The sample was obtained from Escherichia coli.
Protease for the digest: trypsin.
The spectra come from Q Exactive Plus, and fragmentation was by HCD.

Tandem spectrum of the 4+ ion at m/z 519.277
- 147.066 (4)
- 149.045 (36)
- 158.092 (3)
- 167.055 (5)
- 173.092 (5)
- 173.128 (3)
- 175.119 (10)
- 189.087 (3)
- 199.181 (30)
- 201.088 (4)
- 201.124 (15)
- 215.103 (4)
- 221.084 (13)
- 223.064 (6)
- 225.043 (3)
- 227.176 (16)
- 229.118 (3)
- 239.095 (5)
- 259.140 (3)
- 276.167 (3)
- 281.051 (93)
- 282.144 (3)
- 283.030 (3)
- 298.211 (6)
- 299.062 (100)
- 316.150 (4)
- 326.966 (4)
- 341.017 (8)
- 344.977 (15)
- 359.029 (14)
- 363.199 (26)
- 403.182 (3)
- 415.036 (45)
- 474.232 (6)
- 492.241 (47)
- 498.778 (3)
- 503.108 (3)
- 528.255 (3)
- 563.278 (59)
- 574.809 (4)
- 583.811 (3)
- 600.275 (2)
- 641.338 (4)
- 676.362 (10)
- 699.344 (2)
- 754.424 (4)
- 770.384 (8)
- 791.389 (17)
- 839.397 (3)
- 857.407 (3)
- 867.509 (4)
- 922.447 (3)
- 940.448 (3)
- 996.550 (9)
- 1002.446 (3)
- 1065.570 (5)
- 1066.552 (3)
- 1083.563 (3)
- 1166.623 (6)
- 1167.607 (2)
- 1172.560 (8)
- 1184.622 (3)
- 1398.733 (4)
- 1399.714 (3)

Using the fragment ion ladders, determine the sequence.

In neutral form, the 4+ precursor at m/z 519.277 has a mass of 2073.079 Da.

We read the y series from the C-terminus, starting from water plus a proton (19.018):
y1 175.119: +156.101 = R
y2 276.167: +101.048 = T
y3 363.199: +87.032 = S
y4 492.241: +129.042 = E
y5 563.278: +71.037 = A
y6 676.362: +113.084 = L/I
y7 791.389: +115.027 = D
Step from the final y ion to the whole peptide (MH+): 1282.70 = an unread stretch

b ions in order from the N-terminus, measured from a proton (1.007):
b2 227.176: +226.169 = possibly L/I + L/I
b3 298.211: +71.035 = A
b? 754.424: +456.213 = an unread stretch
b? 867.509: +113.085 = L/I
b? 996.550: +129.041 = E
b? 1184.622: +188.072 = a gap consistent with G + M, or S + T
b? 1398.733: +214.111 = a gap consistent with D + V

From b 1184.622, y 791.389 and the neutral mass: 99.08 = V

From these steps alone: <226.169>A<456.213>LE<188.072>VDLAESTR. L = Leu or Ile.

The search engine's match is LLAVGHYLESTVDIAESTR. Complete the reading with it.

226.169: LL, 226.168 by calculation
456.213: VGHY, 456.212 by calculation
188.072: ST, 188.080 by calculation
Whole peptide: calculated 2073.074 Da, measured 2073.079.

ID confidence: 99%
What each peak is: y1-NH3 (158.092), y1 (175.119), a2 (199.181), b2 (227.176), y2-NH3 (259.140), y2 (276.167), y5++ (282.144), b3 (298.211), internal TVD (316.150), y3 (363.199), internal STVD (403.182), y4-H2O (474.232), y4 (492.241), b9++ (498.778), y5 (563.278), b11-H2O++ (583.811), y6 (676.362), b7 (754.424), y7 (791.389), b8 (867.509), b9 (996.550), b10-H2O (1065.570), b11-H2O (1166.623), b11 (1184.622), b13 (1398.733)